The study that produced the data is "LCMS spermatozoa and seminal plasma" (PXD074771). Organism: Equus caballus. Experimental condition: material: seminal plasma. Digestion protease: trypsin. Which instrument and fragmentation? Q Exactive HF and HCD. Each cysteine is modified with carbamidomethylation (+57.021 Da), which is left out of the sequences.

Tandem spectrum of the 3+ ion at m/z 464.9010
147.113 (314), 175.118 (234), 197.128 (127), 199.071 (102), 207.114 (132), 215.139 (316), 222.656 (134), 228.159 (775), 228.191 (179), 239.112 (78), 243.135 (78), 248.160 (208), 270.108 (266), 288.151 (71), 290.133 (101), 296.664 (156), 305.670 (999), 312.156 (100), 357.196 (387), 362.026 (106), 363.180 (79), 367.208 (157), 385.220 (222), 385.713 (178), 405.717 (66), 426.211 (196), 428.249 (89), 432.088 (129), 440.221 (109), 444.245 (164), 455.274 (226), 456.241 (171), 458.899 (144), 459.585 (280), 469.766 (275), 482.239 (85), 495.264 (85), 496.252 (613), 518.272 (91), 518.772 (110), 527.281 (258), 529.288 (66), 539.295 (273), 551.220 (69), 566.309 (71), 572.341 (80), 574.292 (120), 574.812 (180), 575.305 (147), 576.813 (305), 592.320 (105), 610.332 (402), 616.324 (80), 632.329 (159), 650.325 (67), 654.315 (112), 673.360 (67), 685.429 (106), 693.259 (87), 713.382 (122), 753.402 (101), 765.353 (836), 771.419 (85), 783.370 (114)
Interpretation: EDIRPGDPQHTK
Match probability: 0.99
Modifications: none | Formula: C58H93N19O21 | Precursor mass error: +1.3 ppm | Source protein: Polypeptide N-acetylgalactosaminyltransferase (GALNT10, A0A5F5PSB3) | Taxon: Equus caballus | Order not shown by the fragments: P5-G6, P8-Q9
Explained peaks: [(305.67, "y5^2+"), (765.35, "b7-18"), (496.25, "b4-18"), (610.33, "y5"), (147.11, "y1"), (270.11, "PGD internal"), (385.22, "y3"), (248.16, "y2"), (426.21, "RPGD internal"), (574.81, "y10^2+"), (632.33, "y11^2+"), (367.21, "y3-18"), (296.66, "y5-18^2+"), (458.90, "precursor-18^3+"), (783.37, "b7"), (518.77, "y9^2+ isotope"), (440.22, "y8^2+"), (592.32, "y5-18"), (518.27, "y9^2+"), (495.26, "y4-18"), (363.18, "y6^2+"), (650.33, "b6-18")]